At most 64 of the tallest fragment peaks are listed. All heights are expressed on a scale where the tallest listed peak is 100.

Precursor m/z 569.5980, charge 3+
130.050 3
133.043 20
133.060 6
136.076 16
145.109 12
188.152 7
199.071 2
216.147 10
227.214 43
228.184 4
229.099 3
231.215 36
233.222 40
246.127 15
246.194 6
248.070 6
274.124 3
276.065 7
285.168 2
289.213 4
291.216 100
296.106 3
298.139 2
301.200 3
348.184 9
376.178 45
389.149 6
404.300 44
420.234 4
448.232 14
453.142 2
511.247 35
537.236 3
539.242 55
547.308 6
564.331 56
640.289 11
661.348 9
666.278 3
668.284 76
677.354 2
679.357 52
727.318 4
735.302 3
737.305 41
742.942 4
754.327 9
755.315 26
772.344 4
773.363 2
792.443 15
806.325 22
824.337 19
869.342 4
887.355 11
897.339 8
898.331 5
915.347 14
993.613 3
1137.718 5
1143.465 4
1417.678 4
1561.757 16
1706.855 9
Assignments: y1 +K(itraq4) (291.22) | y2 +I (404.30) | y3 +C(cam) (564.33) | y4 +D (679.36) | y5 +L (792.44) | b1 +(itraq4)-A (216.15) | b2 +C(cam) (376.18) | b3 +Y (539.24) | b4 +E (668.28) | b5 +S (755.32) | b6 +C(cam) (915.35) | b8 +LD (1143.47) | y3-NH3 (547.31) | y4-H2O (661.35) | b5-H2O (737.31) | b6-H2O (897.34) | a1 (188.15) | a2 (348.18) | a3 (511.25) | a4 (640.29) | a5 (727.32) | a6 (887.36) | int C(cam)L-CO (246.13) | int SC(cam) (248.07) | int C(cam)L (274.12) | int DC(cam) (276.07) | int C(cam)LD (389.15) | int C(cam)YE (453.14) | immonium C(cam) (133.04) | immonium Y (136.08) | tag ion (145.11)
Likeliest peptide: (itraq4)-AC(cam)YESC(cam)LDC(cam)IK(itraq4) (confident, 99%)
Molecular formula: C65[13C]6H115N17[15N]2O23S3
Calculated mass: 1705.7717 Da
Error: +0.3 ppm
Bonds covered: 10 of 10
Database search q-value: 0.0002
Measured neutral mass: 1705.772 Da
Stretches of unproven order: none

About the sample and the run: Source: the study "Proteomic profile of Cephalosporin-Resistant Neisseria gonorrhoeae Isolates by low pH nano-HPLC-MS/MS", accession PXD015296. The material is from Neisseria gonorrhoeae. The sample: material: cells; medium: GC agar; time: 20 h growth; extract: whole-cell lysate, tryptic peptides; itraq channels: reference strain ATCC 49226 (114) and three cephalosporin-resistant clinical isolates (115, 116, 117). Digestion was done with trypsin. MS used: Q Exactive.